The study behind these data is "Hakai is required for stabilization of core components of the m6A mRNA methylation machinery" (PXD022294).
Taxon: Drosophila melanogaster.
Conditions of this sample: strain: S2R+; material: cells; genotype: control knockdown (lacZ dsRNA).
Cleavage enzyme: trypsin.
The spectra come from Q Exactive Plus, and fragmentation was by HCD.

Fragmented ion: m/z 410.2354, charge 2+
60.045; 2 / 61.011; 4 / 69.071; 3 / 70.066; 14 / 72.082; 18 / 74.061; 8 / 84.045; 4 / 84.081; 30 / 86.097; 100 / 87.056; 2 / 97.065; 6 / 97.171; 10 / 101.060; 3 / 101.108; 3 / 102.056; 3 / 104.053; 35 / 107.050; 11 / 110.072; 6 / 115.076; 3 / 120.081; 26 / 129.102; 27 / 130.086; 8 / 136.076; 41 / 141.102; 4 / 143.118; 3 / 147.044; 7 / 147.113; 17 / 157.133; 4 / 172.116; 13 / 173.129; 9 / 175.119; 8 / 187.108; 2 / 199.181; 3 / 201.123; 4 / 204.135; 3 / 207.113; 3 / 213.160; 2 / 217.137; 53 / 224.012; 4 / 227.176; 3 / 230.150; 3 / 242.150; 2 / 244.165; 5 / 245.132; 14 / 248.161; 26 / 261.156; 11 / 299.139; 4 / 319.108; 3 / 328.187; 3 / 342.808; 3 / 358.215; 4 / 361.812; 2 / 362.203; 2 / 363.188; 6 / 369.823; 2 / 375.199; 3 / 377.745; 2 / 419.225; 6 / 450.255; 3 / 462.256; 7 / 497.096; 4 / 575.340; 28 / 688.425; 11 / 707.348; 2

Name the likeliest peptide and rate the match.
MLLVDTK
Estimated probability: 99%
Lower-ranked matches: nothing close

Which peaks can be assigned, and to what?
86.097	Imm-L/I
217.137	a2
104.053	Imm-M
84.081	Imm-K-NH3
575.340	y5
129.102	y1-H2O
248.161	y2
72.082	Imm-V
147.113	y1
245.132	b2
688.425	y6
130.086	y1-NH3
74.061	Imm-T
462.256	y4
363.188	y3
358.215	b3
227.176	internal LL
328.187	internal LVD
199.181	internal LL-CO
101.108	Imm-K
230.150	y2-H2O
213.160	internal LV

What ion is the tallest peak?
Ion Imm-L/I is the peak at m/z 86.097: the immonium ion of leucine or isoleucine.

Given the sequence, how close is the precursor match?
The calculated m/z equals 410.2359; accordingly, the error equals -1.1 ppm.